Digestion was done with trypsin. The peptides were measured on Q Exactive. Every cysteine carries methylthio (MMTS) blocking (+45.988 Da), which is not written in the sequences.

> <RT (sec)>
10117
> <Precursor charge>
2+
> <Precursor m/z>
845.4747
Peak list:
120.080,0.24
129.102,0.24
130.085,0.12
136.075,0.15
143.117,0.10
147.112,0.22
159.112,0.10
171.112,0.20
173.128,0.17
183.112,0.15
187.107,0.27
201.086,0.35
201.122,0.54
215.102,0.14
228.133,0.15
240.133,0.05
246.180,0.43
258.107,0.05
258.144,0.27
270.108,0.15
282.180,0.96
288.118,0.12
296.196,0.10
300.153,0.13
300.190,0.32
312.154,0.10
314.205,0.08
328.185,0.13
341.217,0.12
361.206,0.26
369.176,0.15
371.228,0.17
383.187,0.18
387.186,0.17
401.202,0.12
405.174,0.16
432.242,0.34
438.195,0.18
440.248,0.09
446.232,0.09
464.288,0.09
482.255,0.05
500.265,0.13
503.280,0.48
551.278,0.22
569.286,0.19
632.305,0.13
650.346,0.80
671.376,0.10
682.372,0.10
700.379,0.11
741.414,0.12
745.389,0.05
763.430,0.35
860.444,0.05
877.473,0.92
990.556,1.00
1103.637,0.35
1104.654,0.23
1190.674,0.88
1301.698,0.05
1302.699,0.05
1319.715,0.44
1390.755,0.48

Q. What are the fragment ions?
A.
F immonium 120.080
y1-H2O 129.102
y1-NH3 130.085
int. VA-CO 143.117
y1 147.112
int. SV-CO 159.112
int. VA 171.112
a2 173.128
b2-H2O 183.112
int. SV 187.107
int. AE 201.086
b2 201.122
int. DV 215.102
int. LN 228.133
int. SVA-H2O 240.133
y2 246.180
int. AAD 258.107
int. SVA 258.144
int. AES-H2O 270.108
b3-H2O 282.180
int. AES 288.118
int. SLL-H2O 296.196
int. VAE 300.153
b3 300.190
int. SLL 314.205
int. LLN 341.217
y3 361.206
b4 371.228
int. SVAE 387.186
int. AESL 401.202
int. FAAD 405.174
y4 432.242
b5-H2O 482.255
b5 500.265
y5 503.280
b6-H2O 569.286
y6 650.346
b7-H2O 682.372
b7 700.379
y7 763.430
y8-NH3 860.444
y8 877.473
y9 990.556
y10 1103.637
y11 1190.674
y12-H2O 1301.698
y12-NH3 1302.699
y12 1319.715
y13 1390.755

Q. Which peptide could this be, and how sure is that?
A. LSVAESLLNIFAADVK, confident